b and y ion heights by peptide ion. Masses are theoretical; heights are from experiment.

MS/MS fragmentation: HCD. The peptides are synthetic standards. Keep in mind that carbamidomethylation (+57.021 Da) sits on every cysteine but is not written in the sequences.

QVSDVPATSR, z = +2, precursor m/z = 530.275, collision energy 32
[175.119, 30] [y1]
[228.134, 80] [b2]
[262.151, 10] [y2]
[266.148, 90] [y5^2+]
[363.199, 20] [y3]
[430.193, 30] [b4]
[434.236, 50] [y4]
[531.289, 999] [y5]
[630.357, 250] [y6]
[745.384, 80] [y7]
[832.416, 529] [y8]
[931.484, 40] [y9]

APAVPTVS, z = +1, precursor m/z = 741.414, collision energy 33
[169.097, 190] [b2]
[205.118, 100] [y2]
[240.134, 639] [b3]
[306.166, 50] [y3]
[339.203, 370] [b4]
[403.219, 999] [y4]
[502.287, 50] [y5]
[537.303, 50] [b6]
[636.372, 50] [b7]

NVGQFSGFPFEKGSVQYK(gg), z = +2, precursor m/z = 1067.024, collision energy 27
[136.074, 40] [immonium Y]
[214.119, 220] [b2]
[261.156, 470] [y1]
[399.199, 160] [b4]
[424.219, 649] [y2]
[546.267, 180] [b5]
[552.278, 170] [y3]
[795.400, 130] [y6]
[837.389, 240] [b8]
[923.495, 220] [y7]
[931.957, 60] [y15^2+]
[960.468, 260] [y16^2+]
[1010.002, 310] [y17^2+]
[1199.605, 70] [y9]
[1296.658, 999] [y10]
[1500.748, 120] [y12]
[1587.780, 230] [y13]
[1709.828, 160] [b16]
[1734.849, 170] [y14]
[1919.929, 80] [y16]

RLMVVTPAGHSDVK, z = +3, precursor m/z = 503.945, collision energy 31
[147.113, 430] [y1]
[201.120, 150] [b3^2+]
[246.181, 609] [y2]
[293.153, 10] [y5^2+]
[300.189, 20] [b5^2+]
[321.664, 20] [y6^2+]
[350.712, 180] [b6^2+]
[357.182, 50] [y7^2+]
[401.233, 160] [b3]
[405.709, 539] [y8^2+]
[448.240, 150] [y4]
[456.233, 100] [y9^2+]
[500.301, 909] [b4]
[531.797, 30] [b10^2+]
[585.299, 110] [y5]
[599.370, 999] [b5]
[632.827, 529] [b12^2+]
[642.321, 320] [y6]
[700.417, 559] [b6]
[713.358, 300] [y7]
[810.410, 909] [y8]
[868.507, 30] [b8]
[911.458, 100] [y9]
[925.529, 140] [b9]

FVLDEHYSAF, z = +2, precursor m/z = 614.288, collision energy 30
[166.086, 689] [y1]
[237.123, 170] [y2]
[247.144, 999] [b2]
[324.155, 10] [y3]
[360.228, 40] [b3]
[452.714, 20] [b7^2+]
[475.255, 30] [b4]
[487.219, 60] [y4]
[491.219, 20] [y8^2+]
[496.230, 70] [b8^2+]
[540.753, 20] [y9^2+]
[624.278, 140] [y5]
[741.357, 70] [b6]
[753.320, 180] [y6]
[868.347, 220] [y7]
[904.420, 60] [b7]
[981.431, 929] [y8]
[991.452, 100] [b8]
[1062.489, 80] [b9]
[1080.500, 130] [y9]

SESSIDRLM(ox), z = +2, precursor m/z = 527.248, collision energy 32
[166.053, 180] [y1]
[217.082, 649] [b2]
[279.137, 40] [y2]
[304.114, 100] [b3]
[332.178, 30] [y5^2+]
[391.146, 20] [b4]
[419.210, 20] [y7^2+]
[435.238, 100] [y3]
[550.265, 450] [y4]
[663.349, 310] [y5]
[750.381, 350] [y6]
[775.358, 60] [b7]
[837.413, 999] [y7]
[888.442, 50] [b8]

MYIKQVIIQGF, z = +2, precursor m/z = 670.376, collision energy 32
[166.086, 999] [y1]
[223.108, 400] [y2]
[295.111, 270] [b2]
[351.166, 200] [y3]
[408.195, 90] [b3]
[464.250, 120] [y4]
[664.349, 210] [b5]
[763.417, 629] [b6]
[876.501, 589] [b7]
[932.556, 110] [y8]
[989.585, 100] [b8]